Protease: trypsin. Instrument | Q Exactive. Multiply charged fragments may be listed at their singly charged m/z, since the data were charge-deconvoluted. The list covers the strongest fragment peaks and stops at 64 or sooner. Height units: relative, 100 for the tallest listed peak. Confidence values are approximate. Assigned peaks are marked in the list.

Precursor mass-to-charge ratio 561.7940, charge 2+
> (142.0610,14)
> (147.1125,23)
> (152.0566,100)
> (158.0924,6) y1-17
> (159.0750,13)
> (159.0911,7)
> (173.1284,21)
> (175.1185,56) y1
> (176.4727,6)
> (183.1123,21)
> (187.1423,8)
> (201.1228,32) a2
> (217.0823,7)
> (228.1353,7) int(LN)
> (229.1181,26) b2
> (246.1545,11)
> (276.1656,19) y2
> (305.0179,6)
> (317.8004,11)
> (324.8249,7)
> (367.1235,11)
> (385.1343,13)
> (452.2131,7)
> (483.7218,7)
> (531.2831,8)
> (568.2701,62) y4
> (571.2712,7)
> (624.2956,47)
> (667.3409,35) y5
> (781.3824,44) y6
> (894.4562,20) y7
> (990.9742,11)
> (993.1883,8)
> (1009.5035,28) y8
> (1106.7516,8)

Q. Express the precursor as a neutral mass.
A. Computed: 1121.573 Da. Method: (m/z − 1.00728) × 2.

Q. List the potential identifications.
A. LDLNVYETR [very high, 99%]

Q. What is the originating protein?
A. Rac GTPase-activating protein 1 (cyk-4, Q9XUS9), residues 105 to 113.

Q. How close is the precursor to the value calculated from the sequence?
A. Calculation gives m/z 561.7931, hence an error of +1.6 ppm.

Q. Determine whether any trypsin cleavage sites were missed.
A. No missed cleavages.

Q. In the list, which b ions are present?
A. b2.